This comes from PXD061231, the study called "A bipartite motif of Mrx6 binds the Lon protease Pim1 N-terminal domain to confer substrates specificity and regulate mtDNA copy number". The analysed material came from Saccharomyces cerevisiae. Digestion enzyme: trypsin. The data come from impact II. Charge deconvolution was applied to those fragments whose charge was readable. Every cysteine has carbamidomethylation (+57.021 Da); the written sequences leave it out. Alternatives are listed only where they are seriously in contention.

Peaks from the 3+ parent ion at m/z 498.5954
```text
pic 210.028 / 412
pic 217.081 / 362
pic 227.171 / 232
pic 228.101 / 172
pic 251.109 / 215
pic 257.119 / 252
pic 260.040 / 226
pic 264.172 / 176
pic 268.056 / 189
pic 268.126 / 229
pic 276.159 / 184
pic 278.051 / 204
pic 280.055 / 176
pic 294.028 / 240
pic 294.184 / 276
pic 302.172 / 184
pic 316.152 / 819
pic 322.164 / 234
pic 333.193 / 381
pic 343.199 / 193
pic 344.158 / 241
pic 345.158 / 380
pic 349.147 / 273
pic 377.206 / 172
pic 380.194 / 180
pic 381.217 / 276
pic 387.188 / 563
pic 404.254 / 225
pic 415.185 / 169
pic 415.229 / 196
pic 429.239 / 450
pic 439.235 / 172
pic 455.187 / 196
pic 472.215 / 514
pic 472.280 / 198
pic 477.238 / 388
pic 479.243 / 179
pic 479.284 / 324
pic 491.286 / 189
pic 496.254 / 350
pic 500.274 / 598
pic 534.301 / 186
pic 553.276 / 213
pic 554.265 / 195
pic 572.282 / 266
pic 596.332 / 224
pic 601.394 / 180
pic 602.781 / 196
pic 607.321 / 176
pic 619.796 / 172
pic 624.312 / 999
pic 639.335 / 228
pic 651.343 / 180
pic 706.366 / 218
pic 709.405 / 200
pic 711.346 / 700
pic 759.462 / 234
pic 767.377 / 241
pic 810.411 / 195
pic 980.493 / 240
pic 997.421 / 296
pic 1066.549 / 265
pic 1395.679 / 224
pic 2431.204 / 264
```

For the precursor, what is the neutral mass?
The m/z less the proton mass (1.00728), all multiplied by 3, is 1492.764 Da.

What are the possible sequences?
#1 NTGAQVIVSGAYWK (prob. 0.99)

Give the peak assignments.
333.19 (y2), 344.16 (b4), 455.19 (b5-17), 472.22 (b5), 496.25 (y3), 553.28 (b6-18), 554.27 (b6-17), 624.31 (y5), 711.35 (y6), 810.41 (y7)